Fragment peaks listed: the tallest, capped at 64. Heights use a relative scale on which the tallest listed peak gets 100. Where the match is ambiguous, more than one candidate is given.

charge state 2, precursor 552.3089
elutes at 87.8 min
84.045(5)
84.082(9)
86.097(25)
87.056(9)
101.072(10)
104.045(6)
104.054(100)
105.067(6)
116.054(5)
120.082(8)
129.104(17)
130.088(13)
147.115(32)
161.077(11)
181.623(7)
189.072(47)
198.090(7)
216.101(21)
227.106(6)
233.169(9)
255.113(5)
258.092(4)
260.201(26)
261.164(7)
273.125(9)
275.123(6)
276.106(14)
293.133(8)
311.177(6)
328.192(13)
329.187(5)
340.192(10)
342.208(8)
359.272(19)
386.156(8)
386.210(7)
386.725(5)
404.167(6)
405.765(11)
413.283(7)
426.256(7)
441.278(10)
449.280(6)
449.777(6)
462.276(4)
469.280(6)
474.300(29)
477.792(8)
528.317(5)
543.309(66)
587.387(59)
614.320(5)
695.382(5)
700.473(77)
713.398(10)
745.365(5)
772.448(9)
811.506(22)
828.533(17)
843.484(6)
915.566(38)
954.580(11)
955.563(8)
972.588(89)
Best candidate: MGSQLLDVLK
Conf.: firm
Also possible: -
Modified residues: none | Theoretical neutral mass: 1102.6056 Da | Precursor error: -2.2 ppm | Precursor neutral mass: 1102.603 Da
Peak annotations: immonium M = 104.054, y9 = 972.588, y6 = 700.473, precursor-H2O(2+) = 543.309, y5 = 587.387, b2 = 189.072, y8 = 915.566, y1 = 147.115, y4 = 474.300, y2 = 260.201, immonium L/I = 86.097, y7-NH3 = 811.506, SQ internal = 216.101, y3 = 359.272, y1-H2O = 129.104, y7 = 828.533, b3 = 276.106, y1-NH3 = 130.088, LDV internal = 328.192, a2 = 161.077, y9-H2O = 954.580, y7-H2O(2+) = 405.765, immonium Q = 101.072, LLDV internal = 441.278, GSQ internal = 273.125, immonium K-NH3 = 84.082, LLD internal = 342.208, y9-H2O(2+) = 477.792, y9-NH3 = 955.563, b4-H2O = 386.156, SQ-H2O internal = 198.090, GSQL internal = 386.210, y8-NH3(2+) = 449.777, y8-H2O(2+) = 449.280, b4 = 404.167, SQL-H2O internal = 311.177, GSQ-H2O internal = 255.113, SQL internal = 329.187, b7 = 745.365, immonium Q-NH3 = 84.045, b3-H2O = 258.092

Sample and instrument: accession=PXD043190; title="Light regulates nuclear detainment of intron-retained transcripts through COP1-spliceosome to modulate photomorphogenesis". Species of origin: Arabidopsis thaliana. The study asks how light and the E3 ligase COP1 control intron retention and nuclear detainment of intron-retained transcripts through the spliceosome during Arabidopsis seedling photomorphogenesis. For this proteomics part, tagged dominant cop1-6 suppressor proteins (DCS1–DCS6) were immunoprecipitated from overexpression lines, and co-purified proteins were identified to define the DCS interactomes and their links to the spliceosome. Digestion: trypsin. Instrument: Orbitrap Fusion, HCD.